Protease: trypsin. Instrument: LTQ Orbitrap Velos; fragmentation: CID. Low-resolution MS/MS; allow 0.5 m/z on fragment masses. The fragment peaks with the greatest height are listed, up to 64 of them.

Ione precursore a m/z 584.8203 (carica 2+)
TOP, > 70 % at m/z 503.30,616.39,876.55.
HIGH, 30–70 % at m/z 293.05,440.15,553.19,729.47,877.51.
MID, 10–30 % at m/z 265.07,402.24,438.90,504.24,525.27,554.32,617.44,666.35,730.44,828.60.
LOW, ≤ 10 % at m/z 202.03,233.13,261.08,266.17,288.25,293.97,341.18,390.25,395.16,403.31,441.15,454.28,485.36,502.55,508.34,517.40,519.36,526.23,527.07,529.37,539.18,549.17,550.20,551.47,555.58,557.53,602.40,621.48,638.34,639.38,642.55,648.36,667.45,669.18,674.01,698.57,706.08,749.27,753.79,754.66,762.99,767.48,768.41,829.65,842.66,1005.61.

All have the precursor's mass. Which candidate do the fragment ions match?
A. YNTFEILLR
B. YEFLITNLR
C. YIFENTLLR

Option B.

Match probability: 0.99
Explained peaks:
265.07	a2
288.25	y2
293.05	b2
402.24	y3
403.31	y3 isotope
438.90	y7²⁺
440.15	b3
441.15	b3 isotope
485.36	y4-H2O
503.30	y4
504.24	y4 isotope
525.27	a4
553.19	b4
554.32	b4 isotope
616.39	y5
617.44	y5 isotope
638.34	a5
648.36	b5-H2O
666.35	b5
667.45	b5 isotope
729.47	y6
730.44	y6 isotope
767.48	b6
876.55	y7
877.51	y7 isotope
1005.61	y8